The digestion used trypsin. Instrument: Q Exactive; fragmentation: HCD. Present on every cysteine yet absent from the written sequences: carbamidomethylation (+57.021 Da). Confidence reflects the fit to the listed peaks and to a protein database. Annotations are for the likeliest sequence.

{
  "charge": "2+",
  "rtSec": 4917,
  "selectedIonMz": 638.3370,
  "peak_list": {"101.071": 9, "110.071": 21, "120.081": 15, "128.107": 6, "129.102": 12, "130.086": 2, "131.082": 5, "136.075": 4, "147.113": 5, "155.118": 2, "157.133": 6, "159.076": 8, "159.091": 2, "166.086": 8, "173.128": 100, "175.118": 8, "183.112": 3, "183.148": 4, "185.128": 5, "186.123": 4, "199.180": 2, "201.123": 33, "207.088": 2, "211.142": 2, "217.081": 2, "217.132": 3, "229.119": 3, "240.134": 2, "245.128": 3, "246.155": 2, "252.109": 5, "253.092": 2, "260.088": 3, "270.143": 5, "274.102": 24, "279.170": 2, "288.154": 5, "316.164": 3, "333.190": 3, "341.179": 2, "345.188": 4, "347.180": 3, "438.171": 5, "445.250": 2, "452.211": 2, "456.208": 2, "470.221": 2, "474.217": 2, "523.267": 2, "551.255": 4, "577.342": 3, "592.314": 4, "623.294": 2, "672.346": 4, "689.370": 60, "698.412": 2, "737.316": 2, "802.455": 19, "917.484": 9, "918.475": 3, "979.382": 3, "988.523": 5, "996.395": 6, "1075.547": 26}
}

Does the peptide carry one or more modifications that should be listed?
Modifications to report: none.

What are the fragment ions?
175.118 (y1), 246.155 (y2), 445.250 (y4), 592.314 (y5), 689.370 (y6), 345.188 (y6^2), 802.455 (y7), 917.484 (y8), 988.523 (y9), 1075.547 (y10), 201.123 (b2), 288.154 (b3), 474.217 (b5), 672.346 (y6-NH3), 183.112 (b2-H2O), 270.143 (b3-H2O), 341.179 (b4-H2O), 456.208 (b5-H2O), 173.128 (a2), 131.082 (SA-CO internal), 159.076 (SA internal), 183.148 (LP-CO internal), 211.142 (LP internal), 217.132 (PF-CO internal), 229.119 (DL internal), 245.128 (PF internal), 274.102 (SAD internal), 316.164 (PFA internal), 101.071 (immonium Q), 120.081 (immonium F)

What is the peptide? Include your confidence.
1. TVSADLPFAQAR [0.99]

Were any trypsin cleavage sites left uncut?
It has none.

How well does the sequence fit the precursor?
Theoretical m/z = 638.3382, thus error = -1.9 ppm.